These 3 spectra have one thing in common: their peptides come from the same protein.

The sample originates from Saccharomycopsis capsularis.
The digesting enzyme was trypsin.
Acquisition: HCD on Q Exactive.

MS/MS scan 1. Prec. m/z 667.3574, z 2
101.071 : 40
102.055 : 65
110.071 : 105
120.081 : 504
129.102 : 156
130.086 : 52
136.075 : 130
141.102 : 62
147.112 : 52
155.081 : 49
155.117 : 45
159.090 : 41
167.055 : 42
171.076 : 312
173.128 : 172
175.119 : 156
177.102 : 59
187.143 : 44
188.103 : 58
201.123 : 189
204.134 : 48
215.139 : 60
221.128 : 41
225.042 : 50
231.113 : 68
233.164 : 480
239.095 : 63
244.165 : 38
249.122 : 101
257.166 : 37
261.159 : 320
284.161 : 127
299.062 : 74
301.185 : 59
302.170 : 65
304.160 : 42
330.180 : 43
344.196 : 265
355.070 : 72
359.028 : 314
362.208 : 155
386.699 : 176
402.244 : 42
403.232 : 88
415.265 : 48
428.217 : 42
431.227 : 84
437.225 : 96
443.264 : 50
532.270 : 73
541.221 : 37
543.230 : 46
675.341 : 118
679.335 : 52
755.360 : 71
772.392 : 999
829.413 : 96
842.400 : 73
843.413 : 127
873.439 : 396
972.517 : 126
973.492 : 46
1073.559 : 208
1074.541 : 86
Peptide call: IFTVTPGSEQVR, firm
Fragment matches: 175.119 -> y1, 402.244 -> y3, 675.341 -> y6, 772.392 -> y7, 386.699 -> y7++, 873.439 -> y8, 437.225 -> y8++, 972.517 -> y9, 1073.559 -> y10, 261.159 -> b2, 362.208 -> b3, 755.360 -> y7-NH3, 428.217 -> y8-H2O++, 344.196 -> b3-H2O, 443.264 -> b4-H2O, 233.164 -> a2, 155.081 -> PG internal, 173.128 -> TV-CO internal, 201.123 -> TV internal, 221.128 -> FT-CO internal, 231.113 -> FT-H2O internal, 249.122 -> FT internal, 284.161 -> TVT-H2O internal, 302.170 -> TVT internal, 101.071 -> imm. Q, 102.055 -> imm. E, 120.081 -> imm. F

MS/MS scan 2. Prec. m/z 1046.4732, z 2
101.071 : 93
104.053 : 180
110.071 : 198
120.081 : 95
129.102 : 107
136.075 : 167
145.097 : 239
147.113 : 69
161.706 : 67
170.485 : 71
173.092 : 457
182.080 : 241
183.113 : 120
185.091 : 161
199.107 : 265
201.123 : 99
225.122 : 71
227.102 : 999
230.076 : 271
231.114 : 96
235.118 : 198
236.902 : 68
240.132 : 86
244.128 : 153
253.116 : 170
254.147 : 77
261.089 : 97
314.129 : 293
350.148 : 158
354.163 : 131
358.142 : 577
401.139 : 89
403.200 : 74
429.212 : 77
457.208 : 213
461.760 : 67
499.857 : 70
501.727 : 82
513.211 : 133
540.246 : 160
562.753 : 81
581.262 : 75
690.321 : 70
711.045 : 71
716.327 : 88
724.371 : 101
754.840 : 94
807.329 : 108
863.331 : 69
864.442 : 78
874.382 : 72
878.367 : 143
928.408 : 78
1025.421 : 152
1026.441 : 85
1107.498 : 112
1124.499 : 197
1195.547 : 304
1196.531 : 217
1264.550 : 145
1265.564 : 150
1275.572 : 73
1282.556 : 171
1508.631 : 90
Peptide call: NDGNPATHAFVASPEMVTAY, firm
Fragment matches: 182.080 -> y1, 253.116 -> y2, 354.163 -> y3, 230.076 -> b2, 401.139 -> b4, 807.329 -> b8, 878.367 -> b9, 1025.421 -> b10, 1124.499 -> b11, 562.753 -> b11++, 1195.547 -> b12, 1282.556 -> b13, 690.321 -> b14++, 754.840 -> b15++, 1107.498 -> b11-NH3, 1264.550 -> b13-H2O, 1265.564 -> b13-NH3, 358.142 -> PEM internal, 403.200 -> MVTA internal, 457.208 -> PEMV internal, 104.053 -> imm. M, 110.071 -> imm. H, 120.081 -> imm. F, 136.075 -> imm. Y

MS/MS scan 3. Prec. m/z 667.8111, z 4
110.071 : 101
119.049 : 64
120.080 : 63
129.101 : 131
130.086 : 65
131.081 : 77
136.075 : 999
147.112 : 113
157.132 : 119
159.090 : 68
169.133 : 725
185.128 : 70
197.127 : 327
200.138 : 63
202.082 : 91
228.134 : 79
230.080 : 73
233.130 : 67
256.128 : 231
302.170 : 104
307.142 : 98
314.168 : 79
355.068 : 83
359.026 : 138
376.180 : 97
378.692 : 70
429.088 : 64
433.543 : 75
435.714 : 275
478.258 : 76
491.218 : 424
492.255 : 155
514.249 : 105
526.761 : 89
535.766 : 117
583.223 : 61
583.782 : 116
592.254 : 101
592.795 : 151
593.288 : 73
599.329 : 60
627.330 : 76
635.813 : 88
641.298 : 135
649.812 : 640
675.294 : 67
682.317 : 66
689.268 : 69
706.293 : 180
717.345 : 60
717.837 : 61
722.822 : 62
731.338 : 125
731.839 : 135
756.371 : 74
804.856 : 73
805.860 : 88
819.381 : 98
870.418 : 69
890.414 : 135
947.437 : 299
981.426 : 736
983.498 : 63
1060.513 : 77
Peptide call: YRGHLQ[Deamidated]NISNNYM[Oxidation]IGAINSENDK, good / YRGHLQN[Deamidated]ISNNYM[Oxidation]IGAINSENDK, speculative
Fragment matches (top candidate): 147.112 -> y1, 376.180 -> y3, 592.254 -> y5, 706.293 -> y6, 819.381 -> y7, 890.414 -> y8, 947.437 -> y9, 1060.513 -> y10, 514.249 -> b4, 627.330 -> b5, 314.168 -> b5++, 756.371 -> b6, 378.692 -> b6++, 870.418 -> b7, 435.714 -> b7++, 983.498 -> b8, 492.255 -> b8++, 535.766 -> b9++, 592.795 -> b10++, 649.812 -> b11++, 433.543 -> b11+++, 731.338 -> b12++, 804.856 -> b13++, 129.101 -> y1-H2O, 130.086 -> y1-NH3, 689.268 -> y6-NH3, 526.761 -> b9-H2O++, 583.782 -> b10-H2O++, 641.298 -> b11-NH3++, 722.822 -> b12-NH3++, 157.132 -> AI-CO internal, 185.128 -> AI internal, 200.138 -> NI-CO internal, 202.082 -> SN internal, 228.134 -> NI internal, 110.071 -> imm. H, 136.075 -> imm. Y, 731.839 -> b12++ iso1

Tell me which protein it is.
Aconitate hydratase, mitochondrial (DASC09_030410, A0AAV5QMB7, Saccharomycopsis crataegensis).

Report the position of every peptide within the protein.
IFTVTPGSEQVR (415-426), NDGNPATHAFVASPEMVTAY (482-501), YRGHLQNISNNYMIGAINSENDK (608-630).

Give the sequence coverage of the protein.
Out of 784 residues, 55; that is 7%.